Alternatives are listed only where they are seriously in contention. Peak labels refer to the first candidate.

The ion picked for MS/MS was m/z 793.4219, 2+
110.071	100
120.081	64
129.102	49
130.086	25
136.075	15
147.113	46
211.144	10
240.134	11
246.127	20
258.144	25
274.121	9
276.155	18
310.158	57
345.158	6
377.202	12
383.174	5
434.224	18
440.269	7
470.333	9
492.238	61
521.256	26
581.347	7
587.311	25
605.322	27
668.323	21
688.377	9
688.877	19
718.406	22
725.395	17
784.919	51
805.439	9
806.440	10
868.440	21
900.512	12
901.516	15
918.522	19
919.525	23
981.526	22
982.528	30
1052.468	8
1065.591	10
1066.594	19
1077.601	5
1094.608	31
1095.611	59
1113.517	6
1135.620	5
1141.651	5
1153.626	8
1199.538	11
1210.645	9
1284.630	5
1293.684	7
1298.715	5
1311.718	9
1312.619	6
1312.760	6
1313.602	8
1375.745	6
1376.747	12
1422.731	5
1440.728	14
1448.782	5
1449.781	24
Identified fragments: [(147.113, "y1"), (276.155, "y2"), (377.202, "y3"), (434.224, "y4"), (521.256, "y5"), (668.323, "y6"), (868.440, "y8"), (981.526, "y9"), (1094.608, "y10"), (1448.782, "y11"), (492.238, "b2"), (605.322, "b3"), (718.406, "b4"), (805.439, "b5"), (918.522, "b6"), (1065.591, "b7"), (129.102, "y1-H2O"), (130.086, "y1-NH3"), (258.144, "y2-H2O"), (587.311, "b3-H2O"), (900.512, "b6-H2O"), (581.347, "internal K[+226.0776]II"), (110.071, "imm(H)"), (120.081, "imm(F)"), (806.440, "b5 M+1")]
Ranking:
1) HK[+226.0776]IISIFSGTEK	0.90
Intensity explained: 55%
Cleavages seen: 11 of 11
Source protein: Serine/threonine-protein kinase PAK 2 (PAK2, Q13177)
Residues: 51-62
Organism: Homo sapiens
Order taken from the database: none

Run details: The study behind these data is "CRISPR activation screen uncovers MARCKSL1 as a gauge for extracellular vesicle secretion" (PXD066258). Species sampled: Homo sapiens. Digest: trypsin. The fragmentation method was HCD.